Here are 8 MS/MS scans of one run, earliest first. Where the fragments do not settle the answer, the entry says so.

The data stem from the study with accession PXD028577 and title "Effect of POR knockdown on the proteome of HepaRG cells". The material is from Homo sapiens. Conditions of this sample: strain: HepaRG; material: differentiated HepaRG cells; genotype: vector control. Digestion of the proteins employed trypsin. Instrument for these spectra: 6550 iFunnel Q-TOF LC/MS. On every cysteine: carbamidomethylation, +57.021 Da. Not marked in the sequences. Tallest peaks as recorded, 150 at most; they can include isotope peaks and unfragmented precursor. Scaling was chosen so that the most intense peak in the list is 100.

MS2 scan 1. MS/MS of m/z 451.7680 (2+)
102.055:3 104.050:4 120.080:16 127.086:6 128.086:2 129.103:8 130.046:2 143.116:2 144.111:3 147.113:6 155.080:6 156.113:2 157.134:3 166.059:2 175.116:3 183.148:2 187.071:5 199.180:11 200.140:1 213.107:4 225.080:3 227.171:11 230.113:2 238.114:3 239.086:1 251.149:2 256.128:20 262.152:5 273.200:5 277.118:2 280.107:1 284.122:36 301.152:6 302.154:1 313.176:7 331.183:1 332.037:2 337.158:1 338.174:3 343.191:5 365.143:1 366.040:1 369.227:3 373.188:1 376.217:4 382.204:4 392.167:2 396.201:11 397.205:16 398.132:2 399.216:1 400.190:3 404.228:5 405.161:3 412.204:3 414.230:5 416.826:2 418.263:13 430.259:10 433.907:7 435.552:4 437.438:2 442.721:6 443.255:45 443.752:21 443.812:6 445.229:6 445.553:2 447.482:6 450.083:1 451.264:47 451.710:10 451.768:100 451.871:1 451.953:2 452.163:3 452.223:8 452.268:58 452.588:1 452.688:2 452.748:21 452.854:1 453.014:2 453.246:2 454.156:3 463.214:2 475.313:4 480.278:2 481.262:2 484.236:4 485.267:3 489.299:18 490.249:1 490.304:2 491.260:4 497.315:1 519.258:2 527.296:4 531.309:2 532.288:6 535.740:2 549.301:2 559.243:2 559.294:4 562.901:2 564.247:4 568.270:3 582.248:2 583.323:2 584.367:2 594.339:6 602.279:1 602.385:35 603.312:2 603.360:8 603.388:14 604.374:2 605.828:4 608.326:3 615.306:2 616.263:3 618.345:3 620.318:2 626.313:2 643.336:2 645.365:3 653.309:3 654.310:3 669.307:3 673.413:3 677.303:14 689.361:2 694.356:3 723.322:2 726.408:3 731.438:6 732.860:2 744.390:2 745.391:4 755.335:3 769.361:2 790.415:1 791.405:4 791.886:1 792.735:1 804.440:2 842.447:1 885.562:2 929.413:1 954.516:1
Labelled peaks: y1 (147.113) | y4 (418.263) | y5 (489.299) | y6 (602.385) | y7 (731.438) | b2 (301.152) | b3 (414.230) | b4 (485.267) | b6 (643.336) | y1-H2O (129.103) | y6-H2O (584.367) | b2-NH3 (284.122) | b3-NH3 (397.205) | b6-NH3 (626.313) | a1 (144.111) | precursor-NH3++ (443.255) | precursor++ (451.768) | int. ASA (230.113) | immonium E (102.055) | b2 13C (302.154) | precursor-NH3++ 13C (443.752) | y5 13C (490.304) | y6 13C (603.388)
Top candidate: K(carb)ELASALK
Certainty: fair
Not ruled out: (carb)-KELASALK [speculative]
Too few site-determining ions to place the modification firmly.

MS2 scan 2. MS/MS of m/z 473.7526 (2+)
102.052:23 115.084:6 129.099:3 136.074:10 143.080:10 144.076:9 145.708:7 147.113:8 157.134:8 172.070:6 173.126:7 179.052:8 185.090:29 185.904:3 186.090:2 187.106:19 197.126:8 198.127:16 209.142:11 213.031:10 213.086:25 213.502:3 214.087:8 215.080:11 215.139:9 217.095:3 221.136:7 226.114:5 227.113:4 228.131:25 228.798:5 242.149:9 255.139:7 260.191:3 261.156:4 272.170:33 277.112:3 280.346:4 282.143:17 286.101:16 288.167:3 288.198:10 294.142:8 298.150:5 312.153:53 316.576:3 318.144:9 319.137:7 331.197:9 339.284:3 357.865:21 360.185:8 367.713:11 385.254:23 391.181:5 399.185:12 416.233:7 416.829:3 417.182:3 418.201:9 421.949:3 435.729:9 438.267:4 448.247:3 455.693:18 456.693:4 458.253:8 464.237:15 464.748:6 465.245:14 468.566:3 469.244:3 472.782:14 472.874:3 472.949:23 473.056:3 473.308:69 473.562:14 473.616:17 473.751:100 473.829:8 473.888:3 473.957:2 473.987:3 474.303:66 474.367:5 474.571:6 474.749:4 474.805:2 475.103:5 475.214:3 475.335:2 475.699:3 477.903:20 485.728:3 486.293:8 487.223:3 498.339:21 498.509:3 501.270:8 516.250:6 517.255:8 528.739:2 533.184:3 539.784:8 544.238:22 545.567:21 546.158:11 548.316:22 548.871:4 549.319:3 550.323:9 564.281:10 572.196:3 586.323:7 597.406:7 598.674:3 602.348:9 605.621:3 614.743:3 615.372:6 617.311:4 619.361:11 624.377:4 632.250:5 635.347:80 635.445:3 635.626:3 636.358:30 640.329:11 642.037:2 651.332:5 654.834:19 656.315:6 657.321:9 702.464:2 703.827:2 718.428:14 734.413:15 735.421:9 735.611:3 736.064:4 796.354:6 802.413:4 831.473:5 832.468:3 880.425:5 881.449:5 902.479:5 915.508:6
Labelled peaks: y2 (272.170) | y3 (385.254) | y4 (548.316) | y5 (635.347) | y6 (734.413) | y6++ (367.713) | y7 (831.473) | y7++ (416.233) | b2 (213.086) | b3 (312.153) | b4 (399.185) | b3-H2O (294.142) | b5-H2O (544.238) | b6-H2O (657.321) | a2 (185.090) | precursor-H2O++ (464.748) | precursor++ (473.751) | immonium Y (136.074) | b2 13C (214.087) | y4 13C (549.319) | y6 13C (735.421)
Top candidate: DPVSYIPR
Certainty: firm

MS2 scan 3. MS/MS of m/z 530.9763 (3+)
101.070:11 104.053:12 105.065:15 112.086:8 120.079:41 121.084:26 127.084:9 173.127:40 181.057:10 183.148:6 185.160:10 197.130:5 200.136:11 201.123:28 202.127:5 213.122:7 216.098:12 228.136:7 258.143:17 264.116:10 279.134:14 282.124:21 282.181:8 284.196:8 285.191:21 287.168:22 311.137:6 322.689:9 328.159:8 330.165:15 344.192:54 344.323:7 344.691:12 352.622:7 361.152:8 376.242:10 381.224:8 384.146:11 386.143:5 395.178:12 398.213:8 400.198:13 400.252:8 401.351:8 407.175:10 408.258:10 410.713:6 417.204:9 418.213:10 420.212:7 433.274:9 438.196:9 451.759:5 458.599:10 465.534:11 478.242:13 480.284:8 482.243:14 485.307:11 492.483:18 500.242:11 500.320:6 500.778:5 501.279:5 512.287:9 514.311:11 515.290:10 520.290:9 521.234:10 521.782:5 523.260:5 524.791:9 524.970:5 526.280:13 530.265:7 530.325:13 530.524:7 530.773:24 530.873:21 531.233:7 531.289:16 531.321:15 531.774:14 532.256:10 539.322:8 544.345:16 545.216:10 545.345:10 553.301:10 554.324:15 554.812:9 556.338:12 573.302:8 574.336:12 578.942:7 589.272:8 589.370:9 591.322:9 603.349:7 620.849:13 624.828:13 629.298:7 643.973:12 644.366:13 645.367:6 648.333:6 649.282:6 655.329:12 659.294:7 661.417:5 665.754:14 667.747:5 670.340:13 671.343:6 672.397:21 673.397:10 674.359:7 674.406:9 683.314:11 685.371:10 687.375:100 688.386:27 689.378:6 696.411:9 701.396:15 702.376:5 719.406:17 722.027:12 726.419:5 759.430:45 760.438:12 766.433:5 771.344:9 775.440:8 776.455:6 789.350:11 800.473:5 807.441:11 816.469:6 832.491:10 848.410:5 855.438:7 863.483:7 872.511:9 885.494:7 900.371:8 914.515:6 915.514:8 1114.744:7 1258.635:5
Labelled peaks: y5 (544.345) | y6 (672.397) | y7 (759.430) | y8 (872.511) | b2 (201.123) | b4 (485.307) | b6 (719.406) | b7 (832.491) | b5-H2O (554.324) | b6-H2O (701.396) | b6-NH3 (702.376) | b9-H2O++ (515.290) | a2 (173.127) | precursor-H2O+++ (524.970) | immonium Q (101.070) | immonium F (120.079) | b2 13C (202.127) | y5 13C (545.345) | y6 13C (673.397) | y6 13C2 (674.406) | y7 13C (760.438)
Top candidate: TVLK(carb)SFLSQGQVLK
Certainty: speculative

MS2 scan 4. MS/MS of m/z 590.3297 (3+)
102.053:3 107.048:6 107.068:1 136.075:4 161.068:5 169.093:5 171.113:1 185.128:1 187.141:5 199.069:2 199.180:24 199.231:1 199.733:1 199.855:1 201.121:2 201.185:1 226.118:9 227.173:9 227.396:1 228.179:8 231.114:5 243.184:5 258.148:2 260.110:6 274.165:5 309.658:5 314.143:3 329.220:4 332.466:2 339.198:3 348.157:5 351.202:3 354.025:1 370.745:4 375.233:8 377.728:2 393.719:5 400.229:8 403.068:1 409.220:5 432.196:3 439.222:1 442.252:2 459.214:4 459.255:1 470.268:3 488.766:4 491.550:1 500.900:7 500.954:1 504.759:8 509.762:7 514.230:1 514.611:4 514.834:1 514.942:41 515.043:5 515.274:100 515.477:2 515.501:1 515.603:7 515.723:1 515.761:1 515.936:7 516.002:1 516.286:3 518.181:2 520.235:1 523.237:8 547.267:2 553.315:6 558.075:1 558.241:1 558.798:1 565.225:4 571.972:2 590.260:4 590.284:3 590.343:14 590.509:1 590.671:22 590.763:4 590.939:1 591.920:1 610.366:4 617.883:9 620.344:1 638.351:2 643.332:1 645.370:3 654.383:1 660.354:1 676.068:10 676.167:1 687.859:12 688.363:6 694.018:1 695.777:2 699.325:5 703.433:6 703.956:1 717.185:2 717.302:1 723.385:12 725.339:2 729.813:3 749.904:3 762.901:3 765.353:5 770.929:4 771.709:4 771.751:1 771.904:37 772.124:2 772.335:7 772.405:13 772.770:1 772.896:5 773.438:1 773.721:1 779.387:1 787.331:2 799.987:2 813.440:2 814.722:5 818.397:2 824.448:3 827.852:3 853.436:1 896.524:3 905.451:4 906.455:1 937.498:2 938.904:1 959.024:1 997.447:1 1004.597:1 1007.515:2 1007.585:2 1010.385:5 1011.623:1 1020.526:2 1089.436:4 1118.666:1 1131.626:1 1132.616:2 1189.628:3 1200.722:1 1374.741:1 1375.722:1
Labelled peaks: none made
Top candidate: unassigned

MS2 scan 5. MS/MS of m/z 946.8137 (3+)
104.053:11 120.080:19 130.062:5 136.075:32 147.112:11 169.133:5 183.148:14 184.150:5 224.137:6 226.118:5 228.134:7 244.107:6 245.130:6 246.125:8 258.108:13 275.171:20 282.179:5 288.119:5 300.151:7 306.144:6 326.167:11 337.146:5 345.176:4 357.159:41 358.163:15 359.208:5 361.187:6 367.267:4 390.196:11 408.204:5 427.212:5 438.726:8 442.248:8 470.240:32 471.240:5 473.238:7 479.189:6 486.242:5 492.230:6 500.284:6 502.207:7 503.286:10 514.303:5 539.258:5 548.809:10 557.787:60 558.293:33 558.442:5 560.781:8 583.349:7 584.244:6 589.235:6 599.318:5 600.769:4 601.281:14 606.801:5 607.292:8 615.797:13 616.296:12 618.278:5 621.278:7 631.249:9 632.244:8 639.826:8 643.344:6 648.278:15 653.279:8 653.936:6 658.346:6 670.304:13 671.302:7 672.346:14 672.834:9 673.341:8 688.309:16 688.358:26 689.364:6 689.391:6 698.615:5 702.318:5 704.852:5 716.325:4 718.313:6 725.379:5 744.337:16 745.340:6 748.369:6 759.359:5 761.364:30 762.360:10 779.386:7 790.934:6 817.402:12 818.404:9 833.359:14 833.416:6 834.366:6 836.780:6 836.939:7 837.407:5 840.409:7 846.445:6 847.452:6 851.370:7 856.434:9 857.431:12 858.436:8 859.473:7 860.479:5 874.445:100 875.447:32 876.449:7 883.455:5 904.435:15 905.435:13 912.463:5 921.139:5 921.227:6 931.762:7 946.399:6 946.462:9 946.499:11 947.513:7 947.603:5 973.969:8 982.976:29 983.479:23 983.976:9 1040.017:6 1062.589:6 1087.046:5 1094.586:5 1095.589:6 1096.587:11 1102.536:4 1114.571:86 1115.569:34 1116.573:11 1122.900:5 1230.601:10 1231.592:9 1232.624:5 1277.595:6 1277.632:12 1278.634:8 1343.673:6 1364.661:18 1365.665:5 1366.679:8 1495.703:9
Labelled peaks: y1 (147.112) | y2 (275.171) | y3 (390.196) | y4 (503.286) | y6 (688.358) | y7 (817.402) | y8 (904.435) | y10 (1114.571) | y10++ (557.787) | y11 (1277.632) | y12 (1364.661) | y13 (1495.703) | y21+++ (818.404) | b2-H2O++ (120.080) | immonium M (104.053) | immonium Y (136.075) | y10++ 13C (558.293) | y6 13C (689.364) | y8 13C (905.435) | y10 13C (1115.569) | y10 13C2 (1116.573) | y11 13C (1278.634) | y12 13C (1365.665) | y12 13C2 (1366.679)
Top candidate: KQEFGWLIPMLMSYPLSEGQLDQK
Certainty: good

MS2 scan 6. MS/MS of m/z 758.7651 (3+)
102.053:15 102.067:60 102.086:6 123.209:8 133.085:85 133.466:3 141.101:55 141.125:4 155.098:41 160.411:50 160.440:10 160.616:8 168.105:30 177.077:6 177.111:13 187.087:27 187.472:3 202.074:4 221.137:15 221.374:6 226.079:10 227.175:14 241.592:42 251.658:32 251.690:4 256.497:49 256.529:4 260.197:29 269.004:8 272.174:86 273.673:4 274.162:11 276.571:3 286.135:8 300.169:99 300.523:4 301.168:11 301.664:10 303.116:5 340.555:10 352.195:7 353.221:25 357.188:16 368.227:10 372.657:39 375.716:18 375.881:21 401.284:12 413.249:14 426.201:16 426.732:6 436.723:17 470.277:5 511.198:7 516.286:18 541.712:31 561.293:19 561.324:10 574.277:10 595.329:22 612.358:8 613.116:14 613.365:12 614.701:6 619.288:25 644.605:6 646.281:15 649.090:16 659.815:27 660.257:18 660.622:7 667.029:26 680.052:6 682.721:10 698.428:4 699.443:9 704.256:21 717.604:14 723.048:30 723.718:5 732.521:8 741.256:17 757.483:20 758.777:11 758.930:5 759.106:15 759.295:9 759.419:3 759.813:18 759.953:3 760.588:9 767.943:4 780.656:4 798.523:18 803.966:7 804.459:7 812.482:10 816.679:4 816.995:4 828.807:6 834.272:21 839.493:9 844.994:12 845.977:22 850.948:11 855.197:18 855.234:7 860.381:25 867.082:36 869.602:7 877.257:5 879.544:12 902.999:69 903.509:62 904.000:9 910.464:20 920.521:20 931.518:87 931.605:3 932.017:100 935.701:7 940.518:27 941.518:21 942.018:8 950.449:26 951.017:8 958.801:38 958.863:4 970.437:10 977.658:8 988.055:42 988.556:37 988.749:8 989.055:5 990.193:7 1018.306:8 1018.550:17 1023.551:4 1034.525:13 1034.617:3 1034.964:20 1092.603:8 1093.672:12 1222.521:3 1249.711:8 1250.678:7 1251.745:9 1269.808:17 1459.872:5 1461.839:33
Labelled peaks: y3 (401.284) | y5 (613.365) | y6++ (375.716) | y7 (910.464) | y8 (1023.551) | y10 (1249.711) | y13++ (803.966) | y15++ (902.999) | y16++ (931.518) | y17++ (988.055) | b2 (300.169) | b3 (413.249) | b4 (470.277) | b11 (1251.745) | y14-NH3++ (845.977) | a2 (272.174) | int. WLG (357.188) | y16++ 13C (932.017) | y17++ 13C (988.556) | y17++ 13C2 (989.055)
Top candidate: LWLGPTFPLLILCHPDIIR
Certainty: firm

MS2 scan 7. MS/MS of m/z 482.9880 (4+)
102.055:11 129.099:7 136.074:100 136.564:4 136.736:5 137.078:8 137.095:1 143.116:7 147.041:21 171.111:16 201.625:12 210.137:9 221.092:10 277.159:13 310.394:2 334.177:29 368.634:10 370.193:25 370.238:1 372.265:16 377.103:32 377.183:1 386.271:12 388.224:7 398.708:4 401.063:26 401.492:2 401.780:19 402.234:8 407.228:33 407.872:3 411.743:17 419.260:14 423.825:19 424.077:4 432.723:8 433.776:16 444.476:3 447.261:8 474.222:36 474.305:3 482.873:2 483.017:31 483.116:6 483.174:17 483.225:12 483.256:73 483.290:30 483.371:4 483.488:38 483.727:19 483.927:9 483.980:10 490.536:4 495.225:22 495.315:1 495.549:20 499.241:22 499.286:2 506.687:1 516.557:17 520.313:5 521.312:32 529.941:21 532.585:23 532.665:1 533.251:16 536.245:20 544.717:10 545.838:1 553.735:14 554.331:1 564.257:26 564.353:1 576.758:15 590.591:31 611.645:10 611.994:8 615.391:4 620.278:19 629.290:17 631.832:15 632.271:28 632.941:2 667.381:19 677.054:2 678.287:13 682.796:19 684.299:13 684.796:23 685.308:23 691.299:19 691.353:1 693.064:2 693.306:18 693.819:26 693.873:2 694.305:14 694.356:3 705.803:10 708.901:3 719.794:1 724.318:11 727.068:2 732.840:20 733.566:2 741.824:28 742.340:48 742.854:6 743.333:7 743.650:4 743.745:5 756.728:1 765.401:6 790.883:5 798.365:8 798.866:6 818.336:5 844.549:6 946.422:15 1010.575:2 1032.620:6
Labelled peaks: y3 (407.228) | y4 (520.313) | y5 (667.381) | y10++ (693.306) | b2 (221.092) | b3 (334.177) | b4 (447.261) | y10-H2O++ (684.299) | y10-NH3++ (684.796) | y11-H2O++ (732.840) | immonium E (102.055) | immonium Y (136.074) | immonium Y 13C (137.078)
Top candidate: YGLIPEEFFQFLYPK plus a potassium ion in place of a proton (+37.956 Da), site not determined
Certainty: good

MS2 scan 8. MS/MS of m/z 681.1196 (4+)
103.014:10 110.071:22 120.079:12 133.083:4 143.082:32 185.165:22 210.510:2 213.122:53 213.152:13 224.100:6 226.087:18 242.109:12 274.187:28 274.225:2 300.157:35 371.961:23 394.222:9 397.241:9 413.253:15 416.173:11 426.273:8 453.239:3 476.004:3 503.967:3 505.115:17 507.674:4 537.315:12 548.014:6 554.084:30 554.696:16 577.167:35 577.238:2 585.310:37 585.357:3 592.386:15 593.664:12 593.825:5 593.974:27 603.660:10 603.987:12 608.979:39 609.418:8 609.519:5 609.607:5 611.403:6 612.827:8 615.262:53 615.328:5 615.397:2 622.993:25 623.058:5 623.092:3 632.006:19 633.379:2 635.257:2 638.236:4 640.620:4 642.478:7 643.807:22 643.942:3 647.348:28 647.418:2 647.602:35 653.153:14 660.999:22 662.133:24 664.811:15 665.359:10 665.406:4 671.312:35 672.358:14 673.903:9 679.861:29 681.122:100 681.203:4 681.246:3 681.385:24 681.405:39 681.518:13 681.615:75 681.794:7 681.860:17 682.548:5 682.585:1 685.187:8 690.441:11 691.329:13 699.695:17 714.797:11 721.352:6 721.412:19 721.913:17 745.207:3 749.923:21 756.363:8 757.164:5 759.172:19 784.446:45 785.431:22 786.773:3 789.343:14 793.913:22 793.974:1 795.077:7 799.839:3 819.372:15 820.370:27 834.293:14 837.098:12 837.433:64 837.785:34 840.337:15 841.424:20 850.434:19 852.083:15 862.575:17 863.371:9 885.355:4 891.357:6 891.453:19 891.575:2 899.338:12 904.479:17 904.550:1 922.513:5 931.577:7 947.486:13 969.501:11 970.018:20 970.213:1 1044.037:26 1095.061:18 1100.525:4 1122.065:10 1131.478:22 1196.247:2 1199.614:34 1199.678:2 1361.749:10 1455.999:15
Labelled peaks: none made
Top candidate: no confident match